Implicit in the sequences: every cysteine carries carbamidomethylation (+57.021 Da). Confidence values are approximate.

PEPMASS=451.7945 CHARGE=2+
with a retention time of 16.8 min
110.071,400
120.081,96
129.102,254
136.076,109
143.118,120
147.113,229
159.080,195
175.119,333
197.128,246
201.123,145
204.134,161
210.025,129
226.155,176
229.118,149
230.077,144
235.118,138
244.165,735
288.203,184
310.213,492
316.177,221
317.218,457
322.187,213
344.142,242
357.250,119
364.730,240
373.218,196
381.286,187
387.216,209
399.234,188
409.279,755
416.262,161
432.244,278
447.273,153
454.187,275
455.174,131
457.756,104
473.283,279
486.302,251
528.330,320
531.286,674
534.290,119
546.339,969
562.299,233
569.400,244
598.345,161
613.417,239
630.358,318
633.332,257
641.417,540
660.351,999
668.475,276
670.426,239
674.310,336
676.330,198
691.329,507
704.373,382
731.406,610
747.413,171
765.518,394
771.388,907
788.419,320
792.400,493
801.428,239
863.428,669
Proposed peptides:
* HPVIVLPK (secure)
Chemical formula: C44H75N11O9 | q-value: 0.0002 | Protein match: Adenosine kinase (PPAR00522_LOCUS11291, A0A7S0YGI6) | Protein positions: 284-291 | Observed mass: 901.574 Da | Residues whose order the peaks leave open: none
Fragment assignments:
110.071  Imm-H
129.102  y(1)-18
147.113  y(1)
226.155  y(2)-18
235.118  b(2)
244.165  y(2)
310.213  PVI internal
316.177  b(3)-18
357.250  y(3)
409.279  PVIV internal
447.273  b(4)
528.330  b(5)-18
546.339  b(5)
569.400  y(5)
641.417  b(6)-18
668.475  y(6)
765.518  y(7)

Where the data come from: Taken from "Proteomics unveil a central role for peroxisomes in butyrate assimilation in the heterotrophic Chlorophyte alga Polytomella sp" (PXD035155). The specimen is from Polytomella sp. SAG 198.80. Sample conditions: strain: SAG 198.80; material: cells; medium: HAP medium with acetate (1 gC/L); time: exponential growth phase. The enzyme used for digestion was trypsin. Acquisition instrument: Q Exactive HF.